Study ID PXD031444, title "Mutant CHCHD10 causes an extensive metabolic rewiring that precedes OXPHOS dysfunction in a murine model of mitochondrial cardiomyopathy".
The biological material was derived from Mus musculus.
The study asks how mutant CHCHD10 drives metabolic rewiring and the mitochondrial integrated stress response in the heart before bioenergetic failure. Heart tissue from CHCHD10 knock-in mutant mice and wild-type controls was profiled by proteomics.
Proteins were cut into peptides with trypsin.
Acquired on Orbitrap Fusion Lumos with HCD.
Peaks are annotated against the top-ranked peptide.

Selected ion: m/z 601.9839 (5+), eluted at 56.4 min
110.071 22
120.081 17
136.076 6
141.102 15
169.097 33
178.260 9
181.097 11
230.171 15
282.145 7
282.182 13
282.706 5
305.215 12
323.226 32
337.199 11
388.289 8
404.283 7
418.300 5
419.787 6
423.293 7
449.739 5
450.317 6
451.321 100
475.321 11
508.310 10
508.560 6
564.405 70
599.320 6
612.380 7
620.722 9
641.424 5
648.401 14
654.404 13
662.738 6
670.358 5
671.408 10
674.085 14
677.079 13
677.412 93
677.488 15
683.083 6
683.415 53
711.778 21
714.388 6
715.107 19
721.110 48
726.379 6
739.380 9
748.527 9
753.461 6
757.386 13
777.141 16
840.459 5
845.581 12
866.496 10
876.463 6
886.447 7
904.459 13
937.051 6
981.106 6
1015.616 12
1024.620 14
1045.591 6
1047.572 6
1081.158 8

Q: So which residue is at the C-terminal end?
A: K = lysine.

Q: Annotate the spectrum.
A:
ion	m/z
y1	451.321
y2	564.405
y2(2+)	282.706
y3	677.488
y4	748.527
y5	845.581
y5(2+)	423.293
b1	404.283
b2	475.321
b3	612.380
b12(3+)	620.722
b13(2+)	981.106
b13(3+)	654.404
b14(2+)	1024.620
b14(3+)	683.415
b15(2+)	1081.158
b15(3+)	721.110
b16(3+)	753.461
b17(3+)	777.141
b14-H2O(2+)	1015.616
int. PA-CO	141.102
int. PA	169.097
int. PPS	282.145
int. IPA	282.182
immonium H	110.071
intact tag	305.215

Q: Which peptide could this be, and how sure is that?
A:
1) (tmtpro)-VAHPIRPK(tmtpro)PPSATSIPAILK(tmtpro) [0.99]